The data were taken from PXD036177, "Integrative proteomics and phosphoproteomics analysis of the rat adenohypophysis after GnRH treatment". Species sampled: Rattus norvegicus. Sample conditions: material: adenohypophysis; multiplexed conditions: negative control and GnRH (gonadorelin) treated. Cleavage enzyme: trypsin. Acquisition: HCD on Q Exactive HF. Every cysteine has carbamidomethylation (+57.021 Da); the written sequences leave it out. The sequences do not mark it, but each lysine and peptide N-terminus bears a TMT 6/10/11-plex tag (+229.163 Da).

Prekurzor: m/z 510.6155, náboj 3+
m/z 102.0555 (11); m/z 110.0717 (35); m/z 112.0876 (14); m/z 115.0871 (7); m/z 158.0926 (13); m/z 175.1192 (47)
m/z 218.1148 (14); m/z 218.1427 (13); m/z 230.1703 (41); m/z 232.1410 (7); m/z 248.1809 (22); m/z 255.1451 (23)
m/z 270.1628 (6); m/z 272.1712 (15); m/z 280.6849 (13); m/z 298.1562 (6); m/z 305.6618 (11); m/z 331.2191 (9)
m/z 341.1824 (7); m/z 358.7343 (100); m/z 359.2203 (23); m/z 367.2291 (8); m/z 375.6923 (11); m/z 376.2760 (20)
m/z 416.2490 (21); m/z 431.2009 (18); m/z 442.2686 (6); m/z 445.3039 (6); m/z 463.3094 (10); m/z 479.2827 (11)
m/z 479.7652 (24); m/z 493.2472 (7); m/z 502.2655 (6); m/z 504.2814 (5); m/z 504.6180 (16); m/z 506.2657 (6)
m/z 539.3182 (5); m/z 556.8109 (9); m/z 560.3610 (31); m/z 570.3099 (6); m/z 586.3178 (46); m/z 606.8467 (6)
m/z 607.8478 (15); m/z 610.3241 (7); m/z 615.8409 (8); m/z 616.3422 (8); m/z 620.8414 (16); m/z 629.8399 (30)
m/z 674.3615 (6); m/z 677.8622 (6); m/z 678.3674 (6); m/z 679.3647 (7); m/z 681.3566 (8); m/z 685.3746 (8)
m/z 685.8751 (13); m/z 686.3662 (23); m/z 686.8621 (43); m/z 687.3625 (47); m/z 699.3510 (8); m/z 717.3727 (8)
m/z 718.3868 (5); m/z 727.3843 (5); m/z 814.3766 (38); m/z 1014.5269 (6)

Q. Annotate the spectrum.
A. 175.1192: y1 | 272.1712: y2 | 358.7343: y4^2+ | 416.2490: y5^2+ | 586.3178: y8^2+ | 570.3099: b3 | 699.3510: b4 | 814.3766: b5 | 629.8399: b7^2+ | 678.3674: b8^2+ | 158.0926: y1-NH3 | 255.1451: y2-NH3 | 331.2191: a1 | 504.6180: parent-H2O^3+ | 102.0555: imm(E) | 112.0876: imm(R-NH3) | 230.1703: cleaved tag

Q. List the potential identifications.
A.
#1 EPNEDSKPR (0.95)

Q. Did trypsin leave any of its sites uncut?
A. No missed sites.

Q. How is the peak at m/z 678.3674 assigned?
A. mz=678.3674; ion=b8^2+; description=the first 8 residues (EPNEDSKP), charge 2+